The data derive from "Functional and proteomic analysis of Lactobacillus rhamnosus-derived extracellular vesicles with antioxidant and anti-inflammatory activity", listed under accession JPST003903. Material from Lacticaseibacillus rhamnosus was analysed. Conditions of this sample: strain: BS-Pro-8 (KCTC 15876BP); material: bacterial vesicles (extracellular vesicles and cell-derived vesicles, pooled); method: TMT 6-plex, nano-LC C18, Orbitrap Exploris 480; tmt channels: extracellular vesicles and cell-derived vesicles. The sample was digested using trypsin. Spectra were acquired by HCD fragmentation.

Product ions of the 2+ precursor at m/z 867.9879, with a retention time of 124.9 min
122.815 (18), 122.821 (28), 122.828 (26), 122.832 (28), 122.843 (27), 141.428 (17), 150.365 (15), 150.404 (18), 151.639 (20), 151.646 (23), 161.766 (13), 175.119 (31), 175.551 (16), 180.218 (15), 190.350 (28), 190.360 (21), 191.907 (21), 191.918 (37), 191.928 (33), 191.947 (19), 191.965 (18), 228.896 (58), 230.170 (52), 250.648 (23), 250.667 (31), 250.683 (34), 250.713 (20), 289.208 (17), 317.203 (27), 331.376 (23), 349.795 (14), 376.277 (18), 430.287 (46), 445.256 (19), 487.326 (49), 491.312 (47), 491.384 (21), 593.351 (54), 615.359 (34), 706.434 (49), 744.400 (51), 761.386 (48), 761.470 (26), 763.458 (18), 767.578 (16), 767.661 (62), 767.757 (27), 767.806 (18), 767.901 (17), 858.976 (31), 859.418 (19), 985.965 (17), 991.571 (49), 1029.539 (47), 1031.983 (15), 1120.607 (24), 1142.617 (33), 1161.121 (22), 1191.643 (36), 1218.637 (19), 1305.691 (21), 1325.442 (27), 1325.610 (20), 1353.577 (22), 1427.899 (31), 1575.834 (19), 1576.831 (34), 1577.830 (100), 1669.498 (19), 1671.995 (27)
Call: [TMT6plex]-SLYLGIDEAVVGNR
Chance of being right: 99%
Runners-up: nothing close
Mods: a TMT 6/10/11-plex tag on the N-terminus; Elemental formula: C74[13C]4H128N19[15N]O24; Calculated monoisotopic mass: 1733.9515 Da; Matched intensity: 32%; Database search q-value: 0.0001; Protein match: Methionine aminopeptidase (map, A0A179XRR0); Organism: Lacticaseibacillus rhamnosus; Precursor neutral mass: 1733.961 Da; Order taken from the database: V11-N13
Peak assignments: 175.119 y1 | 230.170 cleaved tag | 289.208 a1 | 317.203 b1 | 430.287 b2 | 445.256 y4 | 593.351 b3 | 615.359 y6 | 706.434 b4 | 744.400 y7 | 763.458 b5 | 858.976 precursor-H2O++ | 859.418 y8 | 991.571 b7 | 1029.539 y10 | 1120.607 b8 | 1142.617 y11 | 1191.643 b9 | 1305.691 y12